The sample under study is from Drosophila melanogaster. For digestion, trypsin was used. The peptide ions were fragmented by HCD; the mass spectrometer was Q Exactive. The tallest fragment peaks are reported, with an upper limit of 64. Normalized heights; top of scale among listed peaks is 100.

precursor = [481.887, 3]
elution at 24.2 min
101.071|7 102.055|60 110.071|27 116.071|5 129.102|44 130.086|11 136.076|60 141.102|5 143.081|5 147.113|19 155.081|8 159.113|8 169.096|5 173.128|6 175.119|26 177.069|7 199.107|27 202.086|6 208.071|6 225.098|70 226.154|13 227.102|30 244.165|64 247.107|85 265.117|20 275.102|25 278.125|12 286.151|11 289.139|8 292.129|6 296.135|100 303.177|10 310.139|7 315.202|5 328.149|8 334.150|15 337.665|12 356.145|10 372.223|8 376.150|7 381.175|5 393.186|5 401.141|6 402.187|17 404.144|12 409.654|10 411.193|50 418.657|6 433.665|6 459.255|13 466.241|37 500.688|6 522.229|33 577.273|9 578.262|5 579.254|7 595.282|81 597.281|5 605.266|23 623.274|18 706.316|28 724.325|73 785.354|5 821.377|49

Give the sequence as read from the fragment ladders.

Given a precursor m/z of 481.887 and a charge of 3+, the neutral mass equals 1442.639 Da.

From the C-terminus, the y series, with water plus one proton (19.018) as its origin:
y1 175.119: +156.101 = R
y2 303.177: +128.058 = Q
y3 466.241: +163.064 = Y
y4 595.282: +129.041 = E
y5 724.325: +129.043 = E
y6 821.377: +97.052 = P
Gap between the last y ion and the whole peptide (MH+): 622.27 = residues not identified by this step

Reading the b ions from the N-terminus, with a proton (1.007) as the start:
b2 225.098: +224.091 = a gap (could be H + S, in either order)
b3 296.135: +71.037 = A
b4 393.186: +97.051 = P
b5 522.229: +129.043 = E
b6 623.274: +101.045 = T

Partial sequence: [224.091]APETPEEYQR.

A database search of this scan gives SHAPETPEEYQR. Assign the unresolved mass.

SH weighs 224.091, for the gap of 224.091.
Whole peptide: calculated 1442.643 Da, measured 1442.639.

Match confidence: confident
Fragment ions:
ion	m/z
imm. Q	101.071
imm. E	102.055
imm. H	110.071
imm. Y	136.076
internal AP-CO	141.102
internal AP	169.096
y1	175.119
internal TP	199.107
b2	225.098
internal PE	227.102
b3-H2O	278.125
y2-NH3	286.151
y4-H2O++	289.139
internal YQ	292.129
b3	296.135
y2	303.177
internal PET-H2O	310.139
internal PET	328.149
internal PEE	356.145
b4	393.186
y6-H2O++	402.187
y6++	411.193
y3	466.241
b5	522.229
y4-H2O	577.273
y4	595.282
b6-H2O	605.266
b6	623.274
y5-H2O	706.316
y5	724.325
y6	821.377